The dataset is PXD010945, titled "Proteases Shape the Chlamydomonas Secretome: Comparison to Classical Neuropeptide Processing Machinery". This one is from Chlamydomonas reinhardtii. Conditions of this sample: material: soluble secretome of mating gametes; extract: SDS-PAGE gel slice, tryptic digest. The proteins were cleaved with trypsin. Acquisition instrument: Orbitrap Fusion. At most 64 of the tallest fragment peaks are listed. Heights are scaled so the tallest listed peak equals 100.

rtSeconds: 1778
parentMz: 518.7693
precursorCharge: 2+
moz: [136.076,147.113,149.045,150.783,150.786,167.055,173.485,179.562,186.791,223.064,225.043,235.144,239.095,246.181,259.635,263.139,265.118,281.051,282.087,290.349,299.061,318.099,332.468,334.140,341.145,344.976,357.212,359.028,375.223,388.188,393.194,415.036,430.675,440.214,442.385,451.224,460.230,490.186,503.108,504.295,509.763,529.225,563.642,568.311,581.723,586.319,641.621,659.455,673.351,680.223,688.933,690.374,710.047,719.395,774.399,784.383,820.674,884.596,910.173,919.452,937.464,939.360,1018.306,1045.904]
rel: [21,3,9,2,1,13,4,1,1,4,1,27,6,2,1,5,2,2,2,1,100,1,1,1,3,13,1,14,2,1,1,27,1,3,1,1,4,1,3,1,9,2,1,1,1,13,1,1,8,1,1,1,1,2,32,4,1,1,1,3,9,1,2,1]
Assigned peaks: y1 = 147.113, y2 = 246.181, y3 = 375.223, y5 = 586.319, y6 = 673.351, y7 = 774.399, y8 = 937.464, b2 = 263.139, y3-18 = 357.212, y5-18 = 568.311, y8-18 = 919.452, y8-18^2 = 460.230, a2 = 235.144, precursor-18^2 = 509.763, internal PNE = 341.145, internal PNEV = 440.214, Imm-Y = 136.076
Candidate: VYTSPNEVK, almost certain
Modified residues: none
Elemental formula: C46H73N11O16
Theoretical neutral mass: 1035.5237 Da
Matched intensity: 37%
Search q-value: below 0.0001
Protein: tRNA (guanine(26)-N(2))-dimethyltransferase (CHLRE_10g422000v5, A0A2K3D992)
Position in protein: 271-279
Residues the ladder does not order: P5-N6